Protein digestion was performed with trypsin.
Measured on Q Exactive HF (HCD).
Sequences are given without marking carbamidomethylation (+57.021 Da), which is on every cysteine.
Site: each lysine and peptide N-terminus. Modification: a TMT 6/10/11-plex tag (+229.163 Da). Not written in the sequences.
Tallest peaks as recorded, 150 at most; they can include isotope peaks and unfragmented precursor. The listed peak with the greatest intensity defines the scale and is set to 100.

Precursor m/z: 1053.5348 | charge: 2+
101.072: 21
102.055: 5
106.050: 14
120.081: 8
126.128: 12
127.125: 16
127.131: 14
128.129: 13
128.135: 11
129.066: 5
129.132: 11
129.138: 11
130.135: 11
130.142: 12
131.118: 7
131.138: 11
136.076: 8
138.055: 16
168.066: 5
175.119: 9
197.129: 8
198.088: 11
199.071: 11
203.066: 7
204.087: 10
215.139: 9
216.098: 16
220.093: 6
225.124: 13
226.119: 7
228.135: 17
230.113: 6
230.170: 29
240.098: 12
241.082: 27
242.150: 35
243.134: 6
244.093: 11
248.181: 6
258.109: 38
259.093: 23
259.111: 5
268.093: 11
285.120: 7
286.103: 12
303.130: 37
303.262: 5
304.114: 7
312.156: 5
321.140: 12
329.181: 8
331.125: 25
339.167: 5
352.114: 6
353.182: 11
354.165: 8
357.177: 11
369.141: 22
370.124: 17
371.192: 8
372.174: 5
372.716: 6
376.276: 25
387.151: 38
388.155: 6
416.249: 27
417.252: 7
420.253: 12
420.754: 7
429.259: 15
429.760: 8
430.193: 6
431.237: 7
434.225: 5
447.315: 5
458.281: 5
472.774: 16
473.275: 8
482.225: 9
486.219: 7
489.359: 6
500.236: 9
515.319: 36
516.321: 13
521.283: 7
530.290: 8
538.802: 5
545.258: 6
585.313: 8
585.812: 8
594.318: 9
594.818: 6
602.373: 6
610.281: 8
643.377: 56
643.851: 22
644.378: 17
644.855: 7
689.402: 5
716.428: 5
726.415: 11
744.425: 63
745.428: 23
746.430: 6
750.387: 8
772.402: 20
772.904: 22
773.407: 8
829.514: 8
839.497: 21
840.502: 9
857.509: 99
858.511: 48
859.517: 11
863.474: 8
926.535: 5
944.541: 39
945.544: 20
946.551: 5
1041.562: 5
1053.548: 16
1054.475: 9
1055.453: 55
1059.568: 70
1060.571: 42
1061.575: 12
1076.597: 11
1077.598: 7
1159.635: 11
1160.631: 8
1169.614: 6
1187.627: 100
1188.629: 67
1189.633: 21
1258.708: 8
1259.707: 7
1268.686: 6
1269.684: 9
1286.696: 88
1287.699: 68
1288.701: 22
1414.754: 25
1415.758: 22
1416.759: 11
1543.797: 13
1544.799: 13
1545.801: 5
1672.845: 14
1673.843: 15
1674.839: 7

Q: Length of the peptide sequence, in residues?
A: Residue count: 16.

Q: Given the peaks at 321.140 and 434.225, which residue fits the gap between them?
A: Delta = 113.085; match: leucine or isoleucine (L/I) (residue mass 113.084).

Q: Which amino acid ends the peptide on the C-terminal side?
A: S, serine.

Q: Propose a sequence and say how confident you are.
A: WVQTLSDQVQEELQSS, probability 0.99

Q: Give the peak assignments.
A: 1187.627 b8, 857.509 b5, 1286.696 b9, 1059.568 b7, 1287.699 b9 M+1, 1188.629 b8 M+1, 744.425 b4, 643.377 b3, 858.511 b5 M+1, 1060.571 b7 M+1, 944.541 b6, 258.109 int. QE, 387.151 int. QEE, 303.130 y3-H2O, 515.319 b2, 242.150 int. LQ, 230.170 whole tag, 241.082 int. EE-H2O, 416.249 b1, 331.125 int. SDQ, 1414.754 b10, 259.093 int. EE, 745.428 b4 M+1, 1415.758 b10 M+1, 369.141 int. QEE-H2O, 1288.701 b9 M+2, 1189.633 b8 M+2, 839.497 b5-H2O, 101.072 Q immonium, 945.544 b6 M+1, 644.378 b3 M+1, 228.135 int. VQ, 127.125 tag reporter, 216.098 int. QS, 1673.843 b12 M+1, 127.131 tag reporter, 1672.845 b12, 106.050 y1, 225.124 int. EL-H2O, 516.321 b2 M+1, 1544.799 b11 M+1, 128.129 tag reporter, 1543.797 b11, 130.142 tag reporter, 240.098 int. QE-H2O, 1061.575 b7 M+2, 321.140 y3, 126.128 tag reporter, 130.135 tag reporter, 1159.635 a8, 353.182 int. ELQ-H2O, 859.517 b5 M+2, 1416.759 b10 M+2, 726.415 b4-H2O, 128.135 tag reporter, 357.177 int. VQE, 129.138 tag reporter, 244.093 int. DQ, 131.138 tag reporter, 129.132 tag reporter, 198.088 int. QS-H2O, 840.502 b5-H2O M+1, 215.139 int. TL, 500.236 int. QEEL, 829.514 a5, 197.129 int. TL-H2O, 1160.631 a8 M+1, 371.192 int. ELQ, 1258.708 a9, 354.165 int. EEL-H2O, 329.181 int. VQT, 203.066 int. SD, 486.219 int. VQEE, 417.252 b1 M+1, 1674.839 b12 M+2, 1259.707 a9 M+1, 304.114 y3-NH3, 545.258 y5-H2O, 430.193 int. SDQV, 230.113 int. QT, 243.134 int. EL, 1268.686 b9-H2O, 746.430 b4 M+2, 1169.614 b8-H2O, 388.155 int. QEE M+1, 946.551 b6 M+2, 372.174 int. EEL, 259.111 int. QE M+1, 102.055 E immonium, 339.167 int. VQE-H2O, 1545.801 b11 M+2, 434.225 y4, 1041.562 b7-H2O, 926.535 b6-H2O, 716.428 a4

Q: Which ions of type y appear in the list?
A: y1, y3 and y4.

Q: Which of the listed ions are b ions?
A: b1, b2, b3, b4, b5, b6, b7, b8, b9, b10, b11 and b12.

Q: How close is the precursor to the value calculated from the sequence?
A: The theoretical m/z is 1053.5313, which gives an error of +3.4 ppm.